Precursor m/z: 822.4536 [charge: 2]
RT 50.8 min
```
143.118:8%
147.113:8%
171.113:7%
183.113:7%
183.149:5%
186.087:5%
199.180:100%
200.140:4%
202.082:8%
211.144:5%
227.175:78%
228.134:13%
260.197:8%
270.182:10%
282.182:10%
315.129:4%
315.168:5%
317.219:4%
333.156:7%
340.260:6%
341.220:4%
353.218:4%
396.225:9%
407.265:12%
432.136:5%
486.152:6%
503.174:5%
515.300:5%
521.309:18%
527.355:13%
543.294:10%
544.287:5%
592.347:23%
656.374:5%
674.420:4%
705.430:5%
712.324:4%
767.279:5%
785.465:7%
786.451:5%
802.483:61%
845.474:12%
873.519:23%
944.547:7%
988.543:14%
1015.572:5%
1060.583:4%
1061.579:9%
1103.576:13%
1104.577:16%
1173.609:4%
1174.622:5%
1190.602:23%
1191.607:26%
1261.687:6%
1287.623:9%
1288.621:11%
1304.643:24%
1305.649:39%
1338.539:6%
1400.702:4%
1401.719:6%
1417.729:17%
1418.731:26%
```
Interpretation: IIINSDDAPIANFLK
Estimated probability: 99%
Precursor mass error: -0.2 ppm
Explained intensity: 81%
Bonds covered: 13 of 14
Protein: General negative regulator of transcription subunit 1 (CDC39, P25655)
Protein positions: 446-460
Taxon: Saccharomyces cerevisiae
Marked peaks:
- 147.113: y1
- 183.149: internal PI-CO
- 186.087: internal AN
- 199.180: a2
- 200.140: internal IN-CO
- 202.082: internal NS
- 211.144: internal PI
- 227.175: b2
- 228.134: internal IN
- 260.197: y2
- 282.182: internal API
- 315.168: internal INS
- 333.156: internal ANF
- 340.260: b3
- 341.220: internal IIN
- 353.218: internal APIA
- 396.225: internal PIAN
- 407.265: y3
- 432.136: internal NSDD
- 521.309: y4
- 543.294: internal PIANF
- 592.347: y5
- 656.374: internal PIANFL
- 705.430: y6
- 785.465: y7-NH3
- 802.483: y7
- 873.519: y8
- 988.543: y9
- 1103.576: y10
- 1104.577: y10 isotope
- 1190.602: y11
- 1191.607: y11 isotope
- 1287.623: y12-NH3
- 1288.621: y12-NH3 isotope
- 1304.643: y12
- 1305.649: y12 isotope
- 1400.702: y13-NH3
- 1417.729: y13
- 1418.731: y13 isotope

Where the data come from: Organism: Saccharomyces cerevisiae. Sample conditions: method: Orbitrap Fusion Lumos, C-terminal FLAG tag dataset. Proteolysis was carried out with trypsin.